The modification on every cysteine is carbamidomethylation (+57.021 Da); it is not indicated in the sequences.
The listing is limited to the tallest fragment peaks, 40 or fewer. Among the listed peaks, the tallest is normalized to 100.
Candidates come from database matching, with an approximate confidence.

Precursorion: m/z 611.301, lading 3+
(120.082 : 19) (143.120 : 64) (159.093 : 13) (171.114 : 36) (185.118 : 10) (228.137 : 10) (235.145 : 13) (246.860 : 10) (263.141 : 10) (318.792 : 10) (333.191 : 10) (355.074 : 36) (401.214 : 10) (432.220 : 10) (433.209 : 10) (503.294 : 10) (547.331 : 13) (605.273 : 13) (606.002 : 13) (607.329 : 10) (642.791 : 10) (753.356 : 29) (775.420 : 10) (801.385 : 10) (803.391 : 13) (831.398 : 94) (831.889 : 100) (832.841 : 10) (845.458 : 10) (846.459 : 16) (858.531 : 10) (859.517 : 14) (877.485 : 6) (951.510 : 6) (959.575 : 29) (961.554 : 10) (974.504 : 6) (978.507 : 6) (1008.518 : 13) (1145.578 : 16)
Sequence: GIGVDNMHYLNDGLWK, 99%
Modifications: none
Molecular formula: C82H122N22O24S
Calculated mass: 1830.8723 Da
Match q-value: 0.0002
Observed mass: 1830.881 Da
Assignments: 143.12 (a(2)), 159.09 (immonium W), 171.11 (b(2)), 228.14 (b(3)), 333.19 (y(2)), 503.29 (y(4)), 753.36 (y(12)^2), 831.40 (y(14)^2), 845.46 (y(7)), 1008.52 (y(8)), 1145.58 (y(9))

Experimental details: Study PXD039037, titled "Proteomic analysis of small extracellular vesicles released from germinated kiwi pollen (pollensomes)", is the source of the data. Organism(s): Actinidia chinensis. EVs pelleted by ultracentrifugation (100000 g) from germination medium, lysed in RIPA, S-trap trypsin digestion, RP-HPLC (C18 microflow) on TripleTOF 6600+, data-dependent acquisition (Top 30). Sample details: material: extracellular vesicles from pollen; treatment: germinated pollen; medium: germination medium (10% sucrose, boric acid, calcium nitrate). Proteins were digested with trypsin. What were the spectra measured on? TripleTOF 6600.